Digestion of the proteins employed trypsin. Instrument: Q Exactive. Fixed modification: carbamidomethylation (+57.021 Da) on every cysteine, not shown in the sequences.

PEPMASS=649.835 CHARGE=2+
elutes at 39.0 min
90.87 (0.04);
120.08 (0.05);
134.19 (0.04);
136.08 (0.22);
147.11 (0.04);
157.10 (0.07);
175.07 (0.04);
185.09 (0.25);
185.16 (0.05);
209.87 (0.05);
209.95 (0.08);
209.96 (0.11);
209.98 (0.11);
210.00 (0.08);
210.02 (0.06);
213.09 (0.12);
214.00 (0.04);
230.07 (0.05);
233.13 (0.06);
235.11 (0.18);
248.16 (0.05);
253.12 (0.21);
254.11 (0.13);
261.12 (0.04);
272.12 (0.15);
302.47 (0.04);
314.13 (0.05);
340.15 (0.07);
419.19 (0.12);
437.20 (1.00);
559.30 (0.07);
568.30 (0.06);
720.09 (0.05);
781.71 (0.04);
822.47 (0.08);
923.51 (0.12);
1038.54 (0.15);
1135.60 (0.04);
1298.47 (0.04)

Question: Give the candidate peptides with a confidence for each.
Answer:
* YPDTGYLQLTK, almost certain, 99%

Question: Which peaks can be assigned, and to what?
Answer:
mz,ion
147.11,y1
248.16,y2
822.47,y7
923.51,y8
1038.54,y9
1135.60,y10
568.30,y10 2+
261.12,b2
559.30,y10-H2O 2+
233.13,a2
314.13,internal PDT
136.08,imm. Y

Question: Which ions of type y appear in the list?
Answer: y1, y2, y7, y8, y9 and y10.

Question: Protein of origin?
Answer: SCP domain-containing protein (DDB_G0273277, Q556T8), residues 290 to 300.